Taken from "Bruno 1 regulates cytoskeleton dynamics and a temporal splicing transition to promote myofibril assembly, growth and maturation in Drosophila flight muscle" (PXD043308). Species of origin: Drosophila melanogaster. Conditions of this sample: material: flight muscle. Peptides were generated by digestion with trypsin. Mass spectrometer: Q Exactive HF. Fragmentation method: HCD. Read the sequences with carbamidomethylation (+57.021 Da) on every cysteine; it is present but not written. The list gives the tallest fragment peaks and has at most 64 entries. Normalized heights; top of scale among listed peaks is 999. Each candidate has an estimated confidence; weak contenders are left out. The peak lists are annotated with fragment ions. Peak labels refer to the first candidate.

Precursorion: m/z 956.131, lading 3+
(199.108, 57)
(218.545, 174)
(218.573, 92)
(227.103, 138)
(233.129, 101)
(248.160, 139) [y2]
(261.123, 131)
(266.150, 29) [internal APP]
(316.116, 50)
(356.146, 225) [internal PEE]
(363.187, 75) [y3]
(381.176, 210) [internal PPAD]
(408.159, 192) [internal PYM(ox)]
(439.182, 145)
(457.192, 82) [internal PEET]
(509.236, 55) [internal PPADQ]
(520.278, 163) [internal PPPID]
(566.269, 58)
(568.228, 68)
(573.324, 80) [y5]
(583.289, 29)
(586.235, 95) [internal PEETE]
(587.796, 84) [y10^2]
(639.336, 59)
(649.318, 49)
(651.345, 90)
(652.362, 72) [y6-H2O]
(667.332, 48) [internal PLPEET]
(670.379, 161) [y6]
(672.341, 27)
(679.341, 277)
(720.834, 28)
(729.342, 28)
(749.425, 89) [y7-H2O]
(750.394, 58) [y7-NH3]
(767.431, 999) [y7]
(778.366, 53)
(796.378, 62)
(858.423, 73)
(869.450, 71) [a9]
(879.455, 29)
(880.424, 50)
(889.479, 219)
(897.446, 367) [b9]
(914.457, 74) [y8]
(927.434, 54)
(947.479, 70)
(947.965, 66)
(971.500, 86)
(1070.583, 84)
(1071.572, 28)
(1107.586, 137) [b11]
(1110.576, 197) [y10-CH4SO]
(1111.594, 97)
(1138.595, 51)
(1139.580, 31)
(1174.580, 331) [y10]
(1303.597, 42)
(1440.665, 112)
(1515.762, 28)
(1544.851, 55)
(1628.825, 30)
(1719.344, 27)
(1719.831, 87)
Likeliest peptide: FAPPADQGIPLPEETEPYM(ox)PPPIDTK - 0.90
Molecular formula: C131H196N28O42S
Matched intensity: 57%
Bonds covered: 9 of 25
Source protein: PDZ and LIM domain protein Zasp (Zasp52, A1ZA47)
Species: Drosophila melanogaster
Observed mass: 2865.371 Da
Residues whose order the peaks leave open: F1-I9, P10-L11, P12-E16, P17-Y18, P22-I23, T25-K26